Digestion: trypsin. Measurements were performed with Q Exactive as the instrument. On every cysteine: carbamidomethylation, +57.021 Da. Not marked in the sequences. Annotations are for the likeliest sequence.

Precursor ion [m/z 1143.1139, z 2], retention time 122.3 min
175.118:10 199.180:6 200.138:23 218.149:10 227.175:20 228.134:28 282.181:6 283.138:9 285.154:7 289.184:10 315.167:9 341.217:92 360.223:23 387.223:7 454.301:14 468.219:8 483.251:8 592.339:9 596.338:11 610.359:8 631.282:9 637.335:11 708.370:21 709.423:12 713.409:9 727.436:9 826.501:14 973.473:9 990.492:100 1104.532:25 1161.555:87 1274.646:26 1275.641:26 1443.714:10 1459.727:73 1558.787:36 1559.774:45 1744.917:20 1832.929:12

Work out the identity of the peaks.
199.180 (a2) | 200.138 (y2-H2O) | 218.149 (y2) | 227.175 (b2) | 228.134 (int. IN) | 283.138 (int. PGQ) | 285.154 (int. VGQ) | 289.184 (y3) | 315.167 (int. NIS) | 341.217 (b3) | 360.223 (y4) | 387.223 (int. ISSV) | 454.301 (b4) | 468.219 (int. PGQAN) | 610.359 (b6-H2O) | 631.282 (int. PGQANY) | 637.335 (y6) | 708.370 (y7) | 709.423 (b7-H2O) | 727.436 (b7) | 826.501 (b8) | 973.473 (y10-NH3) | 990.492 (y10) | 1104.532 (y11) | 1161.555 (y12) | 1274.646 (y13) | 1275.641 (y13 13C) | 1459.727 (y15) | 1558.787 (y16) | 1744.917 (y18)

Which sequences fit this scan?
1. IINISSVVGQIGNPGQANYAAAK: 0.99

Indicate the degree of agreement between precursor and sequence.
We calculate m/z 1143.1160, so the error is -1.9 ppm.

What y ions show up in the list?
y2, y3, y4, y6, y7, y10, y11, y12, y13, y15, y16 and y18.

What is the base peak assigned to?
m/z 990.492 is y10: the last 10 residues (PGQANYAAAK), charge 1+.

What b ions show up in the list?
b2, b3, b4, b7 and b8.